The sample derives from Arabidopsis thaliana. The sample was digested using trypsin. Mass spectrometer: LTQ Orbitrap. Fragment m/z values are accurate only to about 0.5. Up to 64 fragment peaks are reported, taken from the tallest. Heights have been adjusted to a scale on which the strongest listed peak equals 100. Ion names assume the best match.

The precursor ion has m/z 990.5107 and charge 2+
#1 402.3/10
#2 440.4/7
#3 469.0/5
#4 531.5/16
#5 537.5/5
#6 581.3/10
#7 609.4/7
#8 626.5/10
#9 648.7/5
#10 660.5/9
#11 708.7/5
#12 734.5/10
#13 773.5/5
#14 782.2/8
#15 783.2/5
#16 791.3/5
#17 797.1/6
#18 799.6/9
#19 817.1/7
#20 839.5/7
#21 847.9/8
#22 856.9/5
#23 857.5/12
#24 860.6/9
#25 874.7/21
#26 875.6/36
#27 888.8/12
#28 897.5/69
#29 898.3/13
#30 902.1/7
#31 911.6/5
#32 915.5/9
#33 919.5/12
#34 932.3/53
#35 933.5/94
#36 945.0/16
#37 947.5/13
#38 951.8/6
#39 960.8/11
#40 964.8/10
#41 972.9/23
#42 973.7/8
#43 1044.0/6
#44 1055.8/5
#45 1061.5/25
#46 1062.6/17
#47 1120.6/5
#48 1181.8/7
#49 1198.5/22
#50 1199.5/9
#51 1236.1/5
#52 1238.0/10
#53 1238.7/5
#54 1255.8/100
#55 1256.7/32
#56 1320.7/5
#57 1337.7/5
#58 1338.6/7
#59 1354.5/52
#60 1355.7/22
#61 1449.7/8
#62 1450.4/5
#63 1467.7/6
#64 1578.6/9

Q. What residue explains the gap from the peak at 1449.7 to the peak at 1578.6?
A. The gap comes to 128.9. The residue that fits is glutamate (E), residue mass 129.0.

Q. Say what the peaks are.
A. 402.3 is y3, 531.5 is y9²⁺ or y4, 609.4 is b6-NH3, 626.5 is b6, 660.5 is y5, 734.5 is y13²⁺, 773.5 is y6, 847.9 is y15²⁺, 860.6 is y7, 897.5 is y16²⁺, 919.5 is b9, 947.5 is y8, 1061.5 is y9, 1062.6 is y9 13C, 1120.6 is b11, 1198.5 is y10, 1199.5 is y10 13C, 1255.8 is y11, 1256.7 is y11 13C, 1320.7 is b13, 1337.7 is y12-NH3, 1354.5 is y12, 1355.7 is y12 13C, 1449.7 is b14, 1467.7 is y13, 1578.6 is b15

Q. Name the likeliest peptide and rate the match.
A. ADVLNIVGHNSSLEEQVR
Confidence in the match: 99%
Other candidates: none found

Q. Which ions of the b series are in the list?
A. b6, b9, b11, b13, b14 and b15.